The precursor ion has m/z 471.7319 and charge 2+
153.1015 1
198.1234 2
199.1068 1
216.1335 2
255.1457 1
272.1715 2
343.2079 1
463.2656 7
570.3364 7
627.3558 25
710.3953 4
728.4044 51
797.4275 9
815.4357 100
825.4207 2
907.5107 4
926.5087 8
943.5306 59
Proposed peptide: GEEGIFYK, probability 0.90
Monoisotopic mass: 941.4494 Da; Precursor mass error: -0.2 ppm; Share of listed intensity explained: 11%; Backbone bonds with an ion: 2 of 7; Source protein: Putative Polycomb group protein ASXL2 (ASXL2, Q76L83)
What each peak is: 570.3364 is y4, 627.3558 is y5

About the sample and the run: The sample analysed here came from Homo sapiens. Experimental condition: material: kidney glomeruli (laser-microdissected, FFPE biopsy); clinical group: primary focal segmental glomerulosclerosis. Enzyme: trypsin. Mass spectrometer: Q Exactive.